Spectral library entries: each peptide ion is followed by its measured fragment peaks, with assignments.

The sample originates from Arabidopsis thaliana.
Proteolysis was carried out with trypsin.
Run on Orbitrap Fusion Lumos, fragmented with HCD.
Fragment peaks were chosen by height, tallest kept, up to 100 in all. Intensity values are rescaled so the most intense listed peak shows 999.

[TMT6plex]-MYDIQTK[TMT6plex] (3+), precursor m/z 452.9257
136.076	35 <immonium Y>
178.306	18
178.316	17
185.092	19
201.124	11
230.160	14 <y2-18^2>
230.171	135 <cleaved tag>
239.166	15 <y2^2>
271.679	27
273.213	19
279.098	12 <YD internal>
285.185	27
285.677	17
294.190	51 <y3-18^2>
307.644	10
320.160	23
333.216	28 <a1>
361.211	128 <b1>
375.274	12
376.276	247 <y1>
402.256	11
404.742	11
433.298	17
459.314	21 <y2-18>
471.314	29
476.321	20
477.324	365 <y2>
487.309	22
496.280	18 <a2>
524.275	126 <b2>
541.301	17
542.351	30
567.317	34
570.346	69
587.371	41 <y3-18>
588.356	135 <y3-17>
605.382	80 <y3>
638.300	50
639.301	999 <b3>
640.385	16
711.423	17
724.390	17 <a4>
751.399	10
752.385	74 <b4>
769.412	14
808.476	15
Posterior probability: 0.99

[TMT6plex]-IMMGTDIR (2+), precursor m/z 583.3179
110.071	12
156.113	29
158.092	28 <y1-17>
175.119	168 <y1>
178.312	82
188.160	11
201.124	12
230.170	163 <cleaved tag>
248.181	22
271.177	57 <y2-17>
288.203	999 <y2>
288.223	13
315.260	71 <a1>
343.255	153 <b1>
376.276	13
405.144	12 <MGTD internal>
446.300	11 <a2>
474.295	102 <b2>
504.760	14
536.185	10
560.793	10
561.300	19 <y5>
574.309	13 <precursor-18^2>
577.343	10 <a3>
605.336	64 <b3>
662.357	36 <b4>
692.340	24 <y6>
735.409	23 <a5>
763.404	35 <b5>
780.434	11
796.466	10
806.447	34
823.380	78 <y7>
834.407	16
860.424	23 <b6-18>
877.429	30
878.431	636 <b6>
878.536	13
936.464	27
991.502	21
1007.501	56
1008.502	118
Posterior probability: 0.99

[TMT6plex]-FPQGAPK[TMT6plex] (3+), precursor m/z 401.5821
110.071	43
115.087	17
120.081	11 <immonium F>
142.086	14
158.093	18 <QG-28 internal>
158.118	67
171.113	15
173.150	45
175.119	51
175.156	32
178.307	76
178.317	30
186.087	10 <QG internal>
186.113	15
186.153	10
188.160	24
199.108	22
215.103	14
223.652	34
225.043	11
226.119	50 <PQ internal>
229.167	24
229.186	10
230.170	596 <cleaved tag>
237.168	272 <y2^2>
237.650	50
246.163	60
247.197	20
266.692	25
271.177	13
273.213	61
283.140	41 <PQG internal>
287.192	28
287.682	29
289.207	43
301.188	11
301.208	219
301.245	16
301.679	75
304.150	32
306.144	17
307.679	11
313.243	12
315.260	64
316.200	15
317.203	114
318.212	21
319.210	17
329.238	20
330.190	45
330.271	15
331.218	10
343.255	51
344.213	12
349.244	117 <a1>
355.070	15
358.230	38
372.281	11
373.285	137
374.261	76
375.274	26
376.236	34
376.276	543 <y1>
377.239	753 <b1>
386.224	10
386.261	28
398.711	23
418.996	91
419.996	251
433.297	24
442.323	12
443.326	12
447.314	72
472.326	57
473.329	999 <y2>
474.292	38 <b2>
475.342	33
490.318	103
491.319	350
513.361	22
514.363	32
534.346	20
574.355	44 <a3>
588.430	12
601.343	11
601.389	31 <y4>
602.350	151 <b3>
614.352	11
615.381	16
631.378	75 <a4>
642.346	29 <b4-17>
644.433	26
658.368	25
659.372	450 <b4>
672.354	11
702.415	41 <a5>
730.408	15 <b5>
796.419	11
Posterior probability: 0.99

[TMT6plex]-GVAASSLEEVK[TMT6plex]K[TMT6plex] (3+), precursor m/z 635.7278
110.071	73
136.076	150
175.119	70
178.307	108
178.317	58
188.160	27
230.170	305 <cleaved tag>
235.144	94
248.181	58
263.139	44
287.192	44 <b1>
331.218	26
343.255	25
358.266	48 <a2>
361.184	27
367.271	60 <y2^2>
376.276	145 <y1>
386.260	113 <b2>
398.712	51
416.805	90 <y3^2>
433.297	41
434.698	31
457.297	56 <b3>
481.327	106 <y4^2>
484.233	27
486.318	25
499.304	24
509.785	24
521.214	51
523.785	29
528.334	74 <b4>
532.366	50
535.855	45
536.356	48
545.848	54 <y5^2>
559.303	35
561.210	36
578.236	439
592.396	48
592.898	58
595.294	64
599.362	101
610.854	30
615.368	50 <b5>
628.417	31
629.723	146 <precursor-18^3>
659.357	98
664.316	30
677.305	309
685.929	48
689.422	72 <y8^2>
702.400	73 <b6>
724.942	80 <y9^2>
733.534	70 <y2>
751.454	37 <y10-18^2>
760.459	139 <y10^2>
761.756	25
765.453	63 <b11^2>
768.427	26
774.460	60
787.969	38
789.505	74
795.957	27
796.345	24
796.418	74
797.352	531
809.992	28 <y11^2>
815.483	46 <b7>
823.345	24
829.495	47
832.608	27 <y3>
838.505	103
839.005	146
840.369	582
843.487	43
860.541	56
865.513	63
866.014	96
867.385	29
868.390	747
873.519	34
874.023	273
874.524	856
875.025	999
909.499	51
939.440	321
944.526	70 <b8>
961.644	42 <y4>
967.458	419
980.553	37
1038.511	28
1066.527	167
1073.572	86 <b9>
1090.687	39 <y5>
1290.795	28 <y7>
1589.908	26
1590.906	52
1591.914	60
1594.936	38
1596.930	38
Posterior probability: 0.99